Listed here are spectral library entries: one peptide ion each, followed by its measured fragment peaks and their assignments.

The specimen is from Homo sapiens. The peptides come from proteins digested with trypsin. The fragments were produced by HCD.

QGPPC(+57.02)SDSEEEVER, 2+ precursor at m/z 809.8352
101.071	4	a1
126.055	2	?
127.086	4	internal-GP-28
129.102	2	?
147.112	3	?
155.081	3	internal-GP
158.092	2	a2
168.076	7	b2-18
169.060	2	b2-17
175.119	11	y1
183.076	4	?
186.087	5	b2
200.103	9	?
202.118	2	?
212.102	2	?
212.139	3	?
213.087	2	?
230.113	5	?
238.118	2	?
260.197	2	?
266.113	25	b3-17
283.140	14	b3
304.161	9	y2
327.148	1	?
328.162	4	?
335.171	8	?
355.144	3	internal-PPC(+57.02)
363.166	6	b4-17
380.192	21	b4
403.229	7	y3
411.197	2	?
429.209	4	?
432.188	2	?
460.148	2	internal-PC(+57.02)SD
497.258	2	?
519.218	3	?
523.197	5	b5-17
532.272	6	y4
557.202	4	internal-PPC(+57.02)SD
595.265	2	?
661.314	6	y5
668.768	10	y11^2+
701.315	1	?
708.290	3	y12-18^2+
717.295	100	y12^2+
724.271	2	b7-18
725.257	2	b7-17
745.805	7	y13^2+
790.355	5	y6
800.357	1	?
800.829	53	prec-18^2+
812.285	2	b8-17
862.376	1	?
877.387	14	y7
992.414	11	y8
1061.434	2	y9-18
1079.447	22	y9
1130.451	2	?
1189.521	11	?
1239.478	8	y10
1290.574	3	?
1336.529	20	y11
1401.589	1	?
1433.585	4	y12
Probability: 99%

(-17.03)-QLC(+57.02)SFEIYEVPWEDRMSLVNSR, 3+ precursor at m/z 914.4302
120.081	9	imm F
129.066	5	?
133.043	23	imm C(cam)
136.076	5	imm Y
139.050	4	?
157.061	2	?
175.119	7	y1
197.129	6	a2
207.113	6	b2-18
211.113	6	?
211.127	2	?
211.146	3	?
220.075	2	?
225.124	10	b2
235.108	5	internal-SF
277.119	8	internal-FE
277.156	2	internal-IY
284.140	2	internal-PW
293.114	8	internal-YE
363.167	41	?
364.148	9	internal-SFE
381.177	16	?
385.155	42	b3
406.197	4	internal-EIY
444.191	4	a4
454.176	31	b4-18
472.186	18	b4
481.765	15	y8^2+
524.182	5	internal-C(+57.02)SFE
528.206	2	internal-PWED
539.277	6	y9^2+
573.249	7	?
591.261	5	a5
601.244	31	b5-18
619.255	11	b5
639.275	2	?
675.374	2	y6
696.837	2	y11^2+
736.853	9	y12-17^2+
745.365	85	y12^2+
748.297	23	b6
786.387	2	y13-17^2+
786.892	4	y13-17^2+ M+1
794.899	50	y13^2+
806.421	4	y7
850.412	6	y14-18^2+
859.421	34	y14^2+
861.383	5	b7
923.441	2	?
931.943	2	y15-18^2+
932.945	2	?
940.952	100	y15^2+
962.516	4	y8
988.987	2	y16-17^2+
997.494	54	y16^2+
1053.015	9	y17-18^2+
1053.515	14	y17-18^2+ M+1
1062.016	55	y17^2+
1135.549	14	y18^2+
1170.556	2	y19-17^2+
1179.070	12	y19^2+
1179.568	21	y19^2+ M+1
1189.569	2	y10-17
1472.697	13	y12-17
Probability: 99%

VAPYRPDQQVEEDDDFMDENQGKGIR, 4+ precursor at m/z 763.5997
101.071	20	imm Q
102.055	13	imm E
110.072	17	?
120.081	45	imm F
129.102	100	?
136.076	21	imm Y
143.118	63	a2
171.113	35	b2
175.119	46	y1
201.123	11	?
233.128	12	?
241.081	14	?
315.157	10	?
345.224	34	y3
346.087	15	internal-DDD
379.184	10	?
387.697	30	?
417.223	19	internal-PYR
429.218	13	?
443.213	44	?
488.248	11	?
492.746	9	?
508.760	11	y9^2+
530.339	36	y5
574.282	13	y10^2+
577.269	15	?
629.302	31	internal-PYRPD
647.811	12	y11^2+
658.405	10	y6
705.328	11	y12^2+
706.316	15	?
713.324	14	?
723.362	19	?
731.331	17	?
731.914	9	?
746.402	23	?
756.863	16	?
757.362	35	internal-PYRPDQ
765.870	9	?
772.442	22	y7
806.399	9	?
819.395	9	?
820.357	10	y14^2+
828.399	12	?
849.441	13	?
850.433	9	?
857.421	9	?
859.497	11	?
885.421	38	?
901.483	26	y8
932.822	9	?
945.464	12	?
948.434	8	?
949.409	11	y16^2+
952.444	9	?
956.486	13	?
984.487	15	?
986.508	22	?
987.497	11	?
999.477	14	y9-17
1016.508	44	y9
1113.530	9	?
1147.553	26	y10
1294.609	9	y11
Probability: 99%